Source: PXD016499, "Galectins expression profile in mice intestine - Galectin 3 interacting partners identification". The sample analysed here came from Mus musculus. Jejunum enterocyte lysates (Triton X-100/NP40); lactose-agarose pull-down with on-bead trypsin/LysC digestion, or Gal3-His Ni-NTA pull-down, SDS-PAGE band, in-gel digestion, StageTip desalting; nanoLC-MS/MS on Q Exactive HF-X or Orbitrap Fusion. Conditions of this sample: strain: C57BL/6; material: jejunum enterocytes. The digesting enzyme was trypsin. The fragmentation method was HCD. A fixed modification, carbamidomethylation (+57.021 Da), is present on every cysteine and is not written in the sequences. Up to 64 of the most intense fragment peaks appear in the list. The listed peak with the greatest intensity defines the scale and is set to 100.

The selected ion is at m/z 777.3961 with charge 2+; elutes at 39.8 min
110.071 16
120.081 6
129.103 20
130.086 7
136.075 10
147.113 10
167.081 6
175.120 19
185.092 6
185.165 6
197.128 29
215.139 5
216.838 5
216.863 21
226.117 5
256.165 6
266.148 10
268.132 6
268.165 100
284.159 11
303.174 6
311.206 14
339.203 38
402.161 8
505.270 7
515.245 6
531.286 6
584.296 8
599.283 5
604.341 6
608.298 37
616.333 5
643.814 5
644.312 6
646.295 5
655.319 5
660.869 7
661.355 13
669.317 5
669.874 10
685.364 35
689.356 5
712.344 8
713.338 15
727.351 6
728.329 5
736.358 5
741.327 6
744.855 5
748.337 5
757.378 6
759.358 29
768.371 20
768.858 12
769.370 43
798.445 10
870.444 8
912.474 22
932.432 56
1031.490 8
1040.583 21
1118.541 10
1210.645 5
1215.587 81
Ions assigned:
imm(H) 110.071
imm(Y) 136.075
int PS-H2O 167.081
y1 175.120
int PS 185.092
b2 197.128
int PSV-H2O 266.148
b3 268.165
int PSV 284.159
a4 311.206
b4 339.203
b6-H2O 505.270
y6 584.296
y13-H2O^2+ 599.283
b7-H2O 604.341
y13^2+ 608.298
y14^2+ 643.814
y14^2+ isotope 644.312
y7 655.319
y8 712.344
y9 769.370
y10 932.432
y11 1031.490
y12 1118.541
y13 1215.587
Proposed sequence: [Delta:H(2)C(2)]-LGAAPSVYGGAGGHGTR
Chance of being right: 90%
Cleavages seen: 11 of 16 | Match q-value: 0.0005 | Protein match: Keratin, type I cytoskeletal 20 (Krt20, Q9D312) | Protein's organism: Mus musculus | Measured neutral mass: 1552.778 Da